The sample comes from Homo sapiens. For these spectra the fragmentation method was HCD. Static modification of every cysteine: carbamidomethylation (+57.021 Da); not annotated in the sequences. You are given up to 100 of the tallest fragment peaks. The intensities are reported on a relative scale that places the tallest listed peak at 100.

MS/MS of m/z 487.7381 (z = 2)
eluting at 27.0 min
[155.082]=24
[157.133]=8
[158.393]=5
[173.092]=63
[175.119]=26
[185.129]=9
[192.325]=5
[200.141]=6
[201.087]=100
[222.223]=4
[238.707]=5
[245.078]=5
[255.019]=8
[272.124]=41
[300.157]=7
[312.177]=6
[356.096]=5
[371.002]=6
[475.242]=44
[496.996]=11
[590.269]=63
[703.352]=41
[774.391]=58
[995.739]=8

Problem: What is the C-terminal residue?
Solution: R = arginine.

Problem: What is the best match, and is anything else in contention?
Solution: AEALDYHR (near certain, 99%)

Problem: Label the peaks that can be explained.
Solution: int(AL-CO) = 157.133, a(2) = 173.092, y(1) = 175.119, int(AL) = 185.129, b(2) = 201.087, b(3) = 272.124, int(ALD) = 300.157, y(2) = 312.177, y(3) = 475.242, y(4) = 590.269, y(5) = 703.352, y(6) = 774.391

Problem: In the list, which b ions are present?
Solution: b2 and b3.

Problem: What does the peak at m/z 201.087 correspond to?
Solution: m/z 201.087 is identified as b(2), representing the first 2 residues (AE), charge 1+.